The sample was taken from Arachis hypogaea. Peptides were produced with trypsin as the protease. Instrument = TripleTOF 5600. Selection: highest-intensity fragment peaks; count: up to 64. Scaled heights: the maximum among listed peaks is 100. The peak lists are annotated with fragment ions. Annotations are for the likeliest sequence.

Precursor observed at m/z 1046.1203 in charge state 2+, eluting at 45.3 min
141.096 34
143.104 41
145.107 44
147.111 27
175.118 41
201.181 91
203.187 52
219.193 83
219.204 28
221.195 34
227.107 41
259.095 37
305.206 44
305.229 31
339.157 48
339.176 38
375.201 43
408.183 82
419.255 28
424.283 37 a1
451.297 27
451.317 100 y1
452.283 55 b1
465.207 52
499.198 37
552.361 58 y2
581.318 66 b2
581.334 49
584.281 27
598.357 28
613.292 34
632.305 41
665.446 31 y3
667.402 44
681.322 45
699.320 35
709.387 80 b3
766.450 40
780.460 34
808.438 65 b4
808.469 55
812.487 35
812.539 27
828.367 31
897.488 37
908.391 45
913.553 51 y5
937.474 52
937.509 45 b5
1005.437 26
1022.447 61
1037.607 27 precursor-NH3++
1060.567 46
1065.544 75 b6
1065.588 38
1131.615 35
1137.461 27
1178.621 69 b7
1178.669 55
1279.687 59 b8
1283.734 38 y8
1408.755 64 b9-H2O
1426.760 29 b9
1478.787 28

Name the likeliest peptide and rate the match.
(itraq8)-FEQVEQLTFLTK(itraq8)
Reliability: 99%

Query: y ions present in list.
y1, y2, y3, y5 and y8.

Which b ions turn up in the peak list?
b1, b2, b3, b4, b5, b6, b7, b8 and b9.

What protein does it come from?
Eukaryotic translation initiation factor 3 subunit C (Ahy_B05g078642, A0A444Z7Q6), residues 271 to 282; number of other genes with the same peptide: 3.

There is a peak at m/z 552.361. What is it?
At m/z 552.361 the ion is y2, which denotes the last 2 residues (TK), charge 1+.